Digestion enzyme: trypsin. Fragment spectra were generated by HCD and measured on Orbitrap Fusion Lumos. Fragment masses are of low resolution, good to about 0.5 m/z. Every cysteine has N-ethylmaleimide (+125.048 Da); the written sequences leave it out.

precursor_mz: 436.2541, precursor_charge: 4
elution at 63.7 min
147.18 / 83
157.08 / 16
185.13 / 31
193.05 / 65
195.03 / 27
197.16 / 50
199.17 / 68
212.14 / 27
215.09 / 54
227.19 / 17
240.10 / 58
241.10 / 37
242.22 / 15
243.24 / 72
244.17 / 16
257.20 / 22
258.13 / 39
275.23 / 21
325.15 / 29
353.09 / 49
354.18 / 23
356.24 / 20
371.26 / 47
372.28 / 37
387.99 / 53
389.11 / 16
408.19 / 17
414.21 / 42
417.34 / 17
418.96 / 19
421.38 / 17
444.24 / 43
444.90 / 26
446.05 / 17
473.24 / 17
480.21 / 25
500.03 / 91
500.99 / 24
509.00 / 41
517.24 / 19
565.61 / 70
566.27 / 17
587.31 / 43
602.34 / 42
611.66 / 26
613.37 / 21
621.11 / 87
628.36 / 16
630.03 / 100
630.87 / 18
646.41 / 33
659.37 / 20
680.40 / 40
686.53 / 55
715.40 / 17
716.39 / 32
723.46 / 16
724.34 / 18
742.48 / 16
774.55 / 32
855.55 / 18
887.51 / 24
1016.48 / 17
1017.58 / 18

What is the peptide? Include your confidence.
EQIIELELKEEIKK, 0.99

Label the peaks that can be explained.
147.18 [y1] | 275.23 [y2] | 517.24 [y4] | 646.41 [y5] | 774.55 [y6] | 387.99 [y6^2] | 887.51 [y7] | 444.24 [y7^2] | 1016.48 [y8] | 509.00 [y8^2] | 565.61 [y9^2] | 630.03 [y10^2] | 686.53 [y11^2] | 258.13 [b2] | 371.26 [b3] | 855.55 [b7] | 257.20 [y2-18] | 628.36 [y5-18] | 240.10 [b2-18] | 613.37 [b5 or b10^2]

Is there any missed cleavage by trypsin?
Total missed: 2 (after K9 and K13).